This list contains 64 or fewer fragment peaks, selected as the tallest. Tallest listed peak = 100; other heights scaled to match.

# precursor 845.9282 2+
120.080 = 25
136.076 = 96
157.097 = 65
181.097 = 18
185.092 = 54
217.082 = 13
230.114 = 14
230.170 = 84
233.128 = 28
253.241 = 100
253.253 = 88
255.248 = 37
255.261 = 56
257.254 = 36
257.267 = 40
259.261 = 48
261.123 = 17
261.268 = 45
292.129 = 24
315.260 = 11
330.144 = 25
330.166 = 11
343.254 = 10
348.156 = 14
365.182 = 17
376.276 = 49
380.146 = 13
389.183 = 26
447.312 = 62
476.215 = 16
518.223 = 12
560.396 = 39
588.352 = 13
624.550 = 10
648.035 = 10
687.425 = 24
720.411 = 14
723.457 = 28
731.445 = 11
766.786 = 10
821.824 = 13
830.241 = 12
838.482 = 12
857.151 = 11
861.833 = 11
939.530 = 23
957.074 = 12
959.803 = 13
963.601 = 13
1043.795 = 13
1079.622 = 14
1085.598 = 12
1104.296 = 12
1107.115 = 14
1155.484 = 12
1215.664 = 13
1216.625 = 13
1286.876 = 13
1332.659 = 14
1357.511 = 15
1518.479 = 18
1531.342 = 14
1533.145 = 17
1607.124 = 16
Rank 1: SPYQEFTDYLAK(+229.16) - near certain
PTMs: a TMT 6/10/11-plex tag on K12; Chemical formula: C76[13C]4H116N15[15N]O24; Calculated mass: 1689.8453 Da; Precursor error: -2.0 ppm; Matched intensity: 39%; Bonds covered: 9 of 11; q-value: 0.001; Measured neutral mass: 1689.842 Da; Stretches of unproven order: S1-P2, E5-F6
Peak annotations:
136.076: imm. Y
230.170: whole tag
157.097: a2
447.312: y2
185.092: b2
376.276: y1
560.396: y3
723.457: y4
389.183: internal PYQ
120.080: imm. F
330.144: b3-H2O
939.530: y6
476.215: b4
348.156: b3
380.146: internal TDY
838.482: y5
518.223: internal PYQE

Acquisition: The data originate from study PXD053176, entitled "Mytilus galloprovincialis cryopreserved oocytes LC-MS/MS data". The sample material stems from Mytilus galloprovincialis. Conditions of this sample: material: oocytes; multiplexed conditions: seawater control, DMSO 1.5 M, ethylene glycol 1.5 M, each cryoprotectant with flash freezing or monitored slow freezing; fraction: 3. Enzyme: trypsin. Measurements were performed with LTQ Orbitrap Elite as the instrument.